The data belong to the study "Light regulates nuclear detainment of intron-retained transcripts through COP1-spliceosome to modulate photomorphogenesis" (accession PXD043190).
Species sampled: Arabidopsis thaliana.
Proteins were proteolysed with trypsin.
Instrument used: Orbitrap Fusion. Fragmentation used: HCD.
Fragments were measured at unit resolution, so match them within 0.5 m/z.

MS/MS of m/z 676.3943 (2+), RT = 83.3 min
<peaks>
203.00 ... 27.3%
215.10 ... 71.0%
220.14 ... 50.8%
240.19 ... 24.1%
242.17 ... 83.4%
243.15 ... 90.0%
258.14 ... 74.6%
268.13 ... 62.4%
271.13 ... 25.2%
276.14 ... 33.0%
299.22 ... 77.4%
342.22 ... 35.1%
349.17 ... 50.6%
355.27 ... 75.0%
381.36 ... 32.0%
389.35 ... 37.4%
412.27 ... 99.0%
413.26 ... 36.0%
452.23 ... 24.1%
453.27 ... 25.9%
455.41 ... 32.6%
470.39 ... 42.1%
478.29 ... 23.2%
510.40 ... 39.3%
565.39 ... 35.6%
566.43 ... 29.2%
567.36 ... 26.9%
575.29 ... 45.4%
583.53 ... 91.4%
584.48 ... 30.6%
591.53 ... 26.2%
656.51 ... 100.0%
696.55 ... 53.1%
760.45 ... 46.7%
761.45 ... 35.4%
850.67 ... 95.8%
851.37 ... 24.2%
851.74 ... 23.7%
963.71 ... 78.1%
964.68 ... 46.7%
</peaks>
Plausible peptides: {"IQLLDLPGIIEGA": "98%"}
Calculated monoisotopic mass: 1350.7759 Da | Mass error: -1.3 ppm | Intensity explained: 37% | Cleavages seen: 7 of 12 | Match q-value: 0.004 | Termini: one end was not made by the enzyme | Residues whose order the peaks leave open: I1-Q2, L4-D5, P7-G8, E11-A13
Peak labels: 242.17: b2; 276.14: y3; 355.27: b3; 389.35: y4; 583.53: b5; 584.48: b5 13C; 656.51: y7; 696.55: b6; 850.67: b8; 963.71: b9; 964.68: b9 13C